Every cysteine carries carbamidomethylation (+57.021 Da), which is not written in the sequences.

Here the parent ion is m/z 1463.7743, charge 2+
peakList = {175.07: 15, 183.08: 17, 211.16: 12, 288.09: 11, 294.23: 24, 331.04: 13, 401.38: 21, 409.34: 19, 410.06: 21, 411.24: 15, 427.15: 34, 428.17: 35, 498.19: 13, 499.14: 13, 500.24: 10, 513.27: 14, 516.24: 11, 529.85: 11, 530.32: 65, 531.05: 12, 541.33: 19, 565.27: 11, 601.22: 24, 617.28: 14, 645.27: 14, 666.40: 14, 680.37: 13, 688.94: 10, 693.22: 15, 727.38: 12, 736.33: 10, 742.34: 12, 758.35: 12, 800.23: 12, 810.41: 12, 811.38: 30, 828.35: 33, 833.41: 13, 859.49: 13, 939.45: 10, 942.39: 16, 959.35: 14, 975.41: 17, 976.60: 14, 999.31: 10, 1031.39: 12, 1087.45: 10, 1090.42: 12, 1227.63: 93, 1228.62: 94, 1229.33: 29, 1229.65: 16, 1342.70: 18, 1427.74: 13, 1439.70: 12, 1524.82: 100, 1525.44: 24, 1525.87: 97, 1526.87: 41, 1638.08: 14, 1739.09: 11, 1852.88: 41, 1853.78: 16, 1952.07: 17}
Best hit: TDNPITDAFVNTLPSIPTGITLDELLR
Estimated confidence: confident, 99%
Modifications: none | Elemental formula: C130H212N32O44 | Theoretical neutral mass: 2925.5335 Da | Precursor error: +0.2 ppm | Intensity explained: 44% | From protein: Uncharacterized protein (Tery_2960, Q110F3) | Location: 72-98 | Organism: Trichodesmium erythraeum
Peak labels: y1 175.07 | y2 288.09 | b3 331.04 | y3 401.38 | b4-H2O 410.06 | b4 428.17 | a5 or y4-NH3 513.27 | y4 530.32 | b5 541.33 | y5 645.27 | y6 758.35 | b8-H2O or y15-H2O++ 810.41 | b8-NH3 811.38 | b8 828.35 | y7 859.49 | b9 975.41 | y11 1227.63 | y13 1427.74 | y14 1524.82 | y16 1739.09 | y17 1852.88 | y17 M+1 1853.78 | y18 1952.07

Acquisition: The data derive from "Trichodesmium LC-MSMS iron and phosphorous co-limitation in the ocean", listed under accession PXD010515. Sample source (organism): Trichodesmium erythraeum IMS101. The sample: strain: IMS101. Protein cleavage by trypsin. Acquired on Orbitrap Fusion. The fragment scans are low resolution (about ±0.5 m/z).